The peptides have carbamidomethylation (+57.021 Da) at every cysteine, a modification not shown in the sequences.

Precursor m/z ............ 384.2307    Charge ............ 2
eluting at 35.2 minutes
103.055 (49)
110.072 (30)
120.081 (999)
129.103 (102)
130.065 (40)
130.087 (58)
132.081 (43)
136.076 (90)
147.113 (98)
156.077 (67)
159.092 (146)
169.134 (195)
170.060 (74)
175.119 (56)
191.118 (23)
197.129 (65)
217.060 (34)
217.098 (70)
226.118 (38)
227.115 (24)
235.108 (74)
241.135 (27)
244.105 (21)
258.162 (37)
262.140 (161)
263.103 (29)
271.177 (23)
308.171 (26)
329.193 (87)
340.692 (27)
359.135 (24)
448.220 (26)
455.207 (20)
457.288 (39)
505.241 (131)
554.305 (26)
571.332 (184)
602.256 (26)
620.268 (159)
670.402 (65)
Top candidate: PVNKPGR - 99%
PTMs: none
Matched intensity: 20%
Neutral mass: 766.447 Da
Peptide ends: one end was not made by the enzyme
Interpreted peaks:
175.119  y1
329.193  y3
457.288  y4
571.332  y5
670.402  y6
197.129  b2
554.305  y5-NH3
169.134  a2

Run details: Proteolytic enzyme: trypsin. Tandem mass spectra were obtained by HCD.